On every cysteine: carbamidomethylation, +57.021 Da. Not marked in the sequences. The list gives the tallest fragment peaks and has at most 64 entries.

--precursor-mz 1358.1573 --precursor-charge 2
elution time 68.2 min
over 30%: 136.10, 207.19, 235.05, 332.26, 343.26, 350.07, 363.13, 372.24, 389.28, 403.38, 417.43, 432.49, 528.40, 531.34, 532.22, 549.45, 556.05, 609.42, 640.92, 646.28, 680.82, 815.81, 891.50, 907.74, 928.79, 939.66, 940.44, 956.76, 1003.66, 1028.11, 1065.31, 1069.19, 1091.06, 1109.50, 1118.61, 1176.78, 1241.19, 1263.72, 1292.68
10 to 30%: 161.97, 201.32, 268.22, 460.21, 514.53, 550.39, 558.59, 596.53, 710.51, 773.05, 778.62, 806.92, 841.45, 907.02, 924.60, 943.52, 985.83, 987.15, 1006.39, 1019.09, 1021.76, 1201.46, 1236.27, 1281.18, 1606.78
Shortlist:
1. YAQSVGPAVNGAVTHPGGAGETNVYADI	90%
PTMs: none
Chemical formula: C118H179N33O41
Monoisotopic mass: 2714.2936 Da
Mass error: +2.4 ppm
Share of listed intensity explained: 26%
Measured neutral mass: 2714.300 Da
What each peak is:
ion	m/z
b5-H2O	531.34
b5	549.45
b3	363.13
y13	1263.72
a2	207.19
y11	1109.50
b27++	1292.68
b5-H2O M+1	532.22
y26++	1241.19
b2	235.05
b5 M+1	550.39
y8	924.60
b17	1606.78

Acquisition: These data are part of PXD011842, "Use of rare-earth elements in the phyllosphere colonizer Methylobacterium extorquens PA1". Species: Methylorubrum extorquens PA1. Recorded for this sample: strain: PA1; material: bacterial cells. Protease for the digest: trypsin. Setup: Orbitrap Fusion, HCD. The fragment scans are low resolution (about ±0.5 m/z).